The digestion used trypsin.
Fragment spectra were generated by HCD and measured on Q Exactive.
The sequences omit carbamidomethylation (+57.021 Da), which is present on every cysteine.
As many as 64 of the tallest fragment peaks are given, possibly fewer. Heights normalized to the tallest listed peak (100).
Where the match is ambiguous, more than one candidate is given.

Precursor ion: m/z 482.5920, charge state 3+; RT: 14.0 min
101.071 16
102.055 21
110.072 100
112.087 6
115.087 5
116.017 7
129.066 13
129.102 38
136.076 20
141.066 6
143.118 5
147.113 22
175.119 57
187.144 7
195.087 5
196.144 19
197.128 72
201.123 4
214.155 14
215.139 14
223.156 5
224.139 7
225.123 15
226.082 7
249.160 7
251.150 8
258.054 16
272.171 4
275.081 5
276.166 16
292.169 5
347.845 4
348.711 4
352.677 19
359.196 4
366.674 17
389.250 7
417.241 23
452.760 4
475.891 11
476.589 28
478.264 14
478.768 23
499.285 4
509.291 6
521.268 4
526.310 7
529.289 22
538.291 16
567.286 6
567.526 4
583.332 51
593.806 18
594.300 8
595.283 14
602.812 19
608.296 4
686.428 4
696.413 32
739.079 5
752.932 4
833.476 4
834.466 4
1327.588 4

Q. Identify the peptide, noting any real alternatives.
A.
  QLENGAHLGHITR	0.99

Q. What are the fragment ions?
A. 175.119 y1+; 276.166 y2+; 389.250 y3+; 526.310 y4+; 583.332 y5+; 292.169 y5++; 696.413 y6+; 348.711 y6++; 833.476 y7+; 417.241 y7++; 452.760 y8++; 538.291 y10++; 359.196 y10+++; 602.812 y11++; 529.289 y10-H2O++; 593.806 y11-H2O++; 594.300 y11-NH3++; 224.139 b2-H2O+; 225.123 b2-NH3+; 595.283 b6-H2O+; 366.674 b7-H2O++; 101.071 a1+; 214.155 a2+; 476.589 prec-H2O+++; 129.066 int(GA); 187.144 int(IT-CO); 195.087 int(GH); 197.128 int(IT-H2O); 215.139 int(IT); 223.156 int(HL-CO); 251.150 int(HL); 102.055 imm(E); 110.072 imm(H); 112.087 imm(R-NH3)